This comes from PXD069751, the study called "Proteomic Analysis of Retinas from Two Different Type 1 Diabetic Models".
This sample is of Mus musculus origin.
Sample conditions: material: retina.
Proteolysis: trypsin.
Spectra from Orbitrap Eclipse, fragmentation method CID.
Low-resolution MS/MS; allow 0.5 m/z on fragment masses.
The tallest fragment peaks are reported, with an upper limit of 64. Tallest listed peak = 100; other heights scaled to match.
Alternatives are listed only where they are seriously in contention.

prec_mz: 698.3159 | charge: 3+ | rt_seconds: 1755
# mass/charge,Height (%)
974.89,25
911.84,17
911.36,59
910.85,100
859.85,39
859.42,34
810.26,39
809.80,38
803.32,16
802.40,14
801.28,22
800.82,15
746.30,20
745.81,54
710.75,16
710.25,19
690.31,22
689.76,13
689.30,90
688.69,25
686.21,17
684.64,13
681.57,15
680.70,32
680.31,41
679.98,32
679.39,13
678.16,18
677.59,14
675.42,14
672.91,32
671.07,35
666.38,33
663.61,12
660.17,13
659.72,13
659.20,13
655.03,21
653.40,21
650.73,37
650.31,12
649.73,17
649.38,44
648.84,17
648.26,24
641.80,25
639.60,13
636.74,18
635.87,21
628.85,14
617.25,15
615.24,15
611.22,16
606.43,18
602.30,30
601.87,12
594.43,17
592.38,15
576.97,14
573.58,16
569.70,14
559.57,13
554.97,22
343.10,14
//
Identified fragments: 689.30 y6+, 710.25 y12++, 745.81 y13++ +A, 859.85 y15++ +VQ, 911.36 y16++ +C, 974.89 y17++ +Q, 659.20 b12++, 803.32 b8-H2O+, 809.80 b15++ or y14++
What it could be:
1. SGQCVQAFETHESDVNSVR (0.99)
Modified residues: none
Chemical formula: C85H133N27O33S
Monoisotopic mass: 2091.9280 Da
Mass error: -1.0 ppm
Share of listed intensity explained: 23%
Backbone bonds with an ion: 7 of 18
From protein: Guanine nucleotide-binding protein subunit beta-5 (Gnb5, P62881)
Precursor neutral mass: 2091.926 Da
Order taken from the database: S1-G2, V5-Q6, F8-E12, D14-R19